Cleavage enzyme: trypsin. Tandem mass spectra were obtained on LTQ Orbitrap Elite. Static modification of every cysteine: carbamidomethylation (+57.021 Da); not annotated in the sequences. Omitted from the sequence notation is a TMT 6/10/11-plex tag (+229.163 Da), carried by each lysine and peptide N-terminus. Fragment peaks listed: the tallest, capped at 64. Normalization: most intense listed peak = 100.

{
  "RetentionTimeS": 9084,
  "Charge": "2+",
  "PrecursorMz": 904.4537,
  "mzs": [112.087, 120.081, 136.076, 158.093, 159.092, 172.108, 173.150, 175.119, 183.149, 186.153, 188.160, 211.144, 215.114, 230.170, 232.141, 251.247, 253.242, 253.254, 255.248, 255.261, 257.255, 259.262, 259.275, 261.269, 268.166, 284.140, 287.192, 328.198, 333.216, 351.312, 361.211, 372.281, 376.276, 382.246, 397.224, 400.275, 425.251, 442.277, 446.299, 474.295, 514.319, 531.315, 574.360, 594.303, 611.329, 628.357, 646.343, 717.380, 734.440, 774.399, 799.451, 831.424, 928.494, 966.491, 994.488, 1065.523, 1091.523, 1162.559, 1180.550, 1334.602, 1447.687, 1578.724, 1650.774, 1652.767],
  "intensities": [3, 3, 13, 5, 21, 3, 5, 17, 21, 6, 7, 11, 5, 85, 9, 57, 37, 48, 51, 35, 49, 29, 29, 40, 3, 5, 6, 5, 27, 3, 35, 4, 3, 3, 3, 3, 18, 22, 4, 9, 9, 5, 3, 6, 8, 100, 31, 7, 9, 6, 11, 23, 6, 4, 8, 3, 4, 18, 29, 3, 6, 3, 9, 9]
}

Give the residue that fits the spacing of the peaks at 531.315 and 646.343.
For a gap of 115.028, the match is aspartate (D), with residue mass 115.027.

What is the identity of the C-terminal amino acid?
Arginine, symbol R.

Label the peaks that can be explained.
175.12 y1 +R, 232.14 y2 +G, 442.28 y4 +PI, 628.36 y5 +W, 1091.52 y10, 1162.56 y11 +A, 1334.60 y13 +GD, 1447.69 y14 +L, 361.21 b1 +M, 474.30 b2 +L, 531.32 b3 +G, 646.34 b4 +D, 717.38 b5 +A, 774.40 b6 +G, 831.42 b7 +G, 994.49 b8 +Y, 1065.52 b9 +A, 1180.55 b10 +D, 158.09 y1-NH3, 215.11 y2-NH3, 328.20 y3-NH3, 425.25 y4-NH3, 611.33 y5-NH3, 333.22 a1, 446.30 a2, 966.49 a8, 183.15 int PI-CO, 211.14 int PI, 268.17 int PIG, 284.14 int WP, 397.22 int WPI, 112.09 imm. R-NH3, 136.08 imm. Y, 159.09 imm. W, 230.17 intact tag

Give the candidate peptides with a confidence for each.
MLGDAGGYADWPIGR [99%]
Probably mixed in: GINLGDEFPNFK (2+, m/z 905.00): 376.28 y1, 400.28 b2, 514.32 b3, 734.44 y4, 799.45 b6, 928.49 b7